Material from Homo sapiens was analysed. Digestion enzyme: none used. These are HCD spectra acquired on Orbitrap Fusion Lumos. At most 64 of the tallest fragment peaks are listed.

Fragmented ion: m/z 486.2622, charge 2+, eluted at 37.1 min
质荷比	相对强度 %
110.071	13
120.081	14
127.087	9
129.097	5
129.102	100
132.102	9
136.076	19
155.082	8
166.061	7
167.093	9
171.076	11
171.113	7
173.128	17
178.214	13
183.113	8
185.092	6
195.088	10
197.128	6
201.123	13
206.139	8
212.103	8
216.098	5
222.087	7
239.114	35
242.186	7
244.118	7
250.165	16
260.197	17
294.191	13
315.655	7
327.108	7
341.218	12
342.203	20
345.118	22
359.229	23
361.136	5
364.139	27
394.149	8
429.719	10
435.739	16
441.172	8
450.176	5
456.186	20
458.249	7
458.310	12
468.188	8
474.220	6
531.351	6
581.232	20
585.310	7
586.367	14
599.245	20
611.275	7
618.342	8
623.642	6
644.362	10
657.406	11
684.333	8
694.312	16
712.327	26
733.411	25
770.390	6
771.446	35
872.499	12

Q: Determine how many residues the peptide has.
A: Number of residues: 9.

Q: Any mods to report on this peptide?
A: No modifications to list.

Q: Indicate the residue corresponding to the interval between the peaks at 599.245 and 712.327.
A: The separation is 113.082, consistent with leucine or isoleucine (L/I) at residue mass 113.084.

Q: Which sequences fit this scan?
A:
#1 THSDSALKI 0.99

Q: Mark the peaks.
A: 132.102: y1, 260.197: y2, 531.351: y5, 733.411: y7, 435.739: y8^2+, 239.114: b2, 441.172: b4, 599.245: b6, 712.327: b7, 242.186: y2-18, 581.232: b6-18, 694.312: b7-18, 684.333: a7, 361.136: int SDSA, 110.071: H immonium